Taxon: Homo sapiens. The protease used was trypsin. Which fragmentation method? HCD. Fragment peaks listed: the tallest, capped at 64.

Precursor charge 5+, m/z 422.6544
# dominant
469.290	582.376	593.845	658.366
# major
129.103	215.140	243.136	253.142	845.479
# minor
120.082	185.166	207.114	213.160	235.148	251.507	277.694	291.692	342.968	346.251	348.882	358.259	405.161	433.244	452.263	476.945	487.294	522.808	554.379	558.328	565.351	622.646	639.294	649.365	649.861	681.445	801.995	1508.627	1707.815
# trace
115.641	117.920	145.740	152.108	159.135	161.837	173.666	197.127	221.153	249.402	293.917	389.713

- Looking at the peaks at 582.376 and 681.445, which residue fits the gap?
  The spacing comes out at 99.069. That corresponds to valine (V), residue mass 99.068.

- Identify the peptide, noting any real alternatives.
  1. ARLQLVLEAAAKADEALKAK (almost certain)

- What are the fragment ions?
  y3 (346.251) | y8 (845.479) | y9++ (487.294) | y10++ (522.808) | y11++ (558.328) | y12++ (593.845) | y13++ (658.366) | y14+++ (476.945) | b4 (469.290) | b4++ (235.148) | b5 (582.376) | b5++ (291.692) | b6 (681.445) | y1-H2O (129.103) | y13-H2O++ (649.365) | y13-NH3++ (649.861) | b4-NH3 (452.263) | b5-NH3 (565.351) | a5 (554.379) | internal LV-CO (185.166) | internal LV (213.160) | internal LE-CO (215.140) | internal LE (243.136)